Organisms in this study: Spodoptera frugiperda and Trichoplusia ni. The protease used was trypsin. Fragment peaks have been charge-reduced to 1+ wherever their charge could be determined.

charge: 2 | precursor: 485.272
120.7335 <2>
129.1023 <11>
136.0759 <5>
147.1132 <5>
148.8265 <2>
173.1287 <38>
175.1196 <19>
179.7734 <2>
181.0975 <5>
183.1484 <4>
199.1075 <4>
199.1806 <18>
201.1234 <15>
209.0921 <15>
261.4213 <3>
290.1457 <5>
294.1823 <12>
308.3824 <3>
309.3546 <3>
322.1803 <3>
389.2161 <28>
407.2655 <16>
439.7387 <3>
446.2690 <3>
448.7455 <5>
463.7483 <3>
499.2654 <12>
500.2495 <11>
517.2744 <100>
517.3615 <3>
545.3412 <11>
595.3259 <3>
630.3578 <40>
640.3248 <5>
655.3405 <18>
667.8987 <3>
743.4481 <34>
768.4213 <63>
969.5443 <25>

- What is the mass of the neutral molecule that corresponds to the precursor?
  The expression (m/z − 1.00728) × 2 evaluates to 968.529 Da.

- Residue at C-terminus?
  R, arginine.

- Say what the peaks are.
  175.1196 = y1+ +R; 290.1457 = y2+ +D; 389.2161 = y3+ +V; 517.2744 = y4+ +Q; 630.3578 = y5+ +I; 743.4481 = y6+ +L; 499.2654 = y4-H2O+; 500.2495 = y4-NH3+; 209.0921 = b2-H2O+; 322.1803 = b3-H2O+; 199.1075 = a2+; 969.5443 = precursor+

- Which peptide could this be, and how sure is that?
  EPLIQVDR
Chance of being right: 0.99
Close rivals: none

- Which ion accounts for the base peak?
  m/z 517.2744 is y4+: the last 4 residues (QVDR), charge 1+.

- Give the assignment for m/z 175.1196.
  mz=175.1196; ion=y1+; description=the last residue (R), charge 1+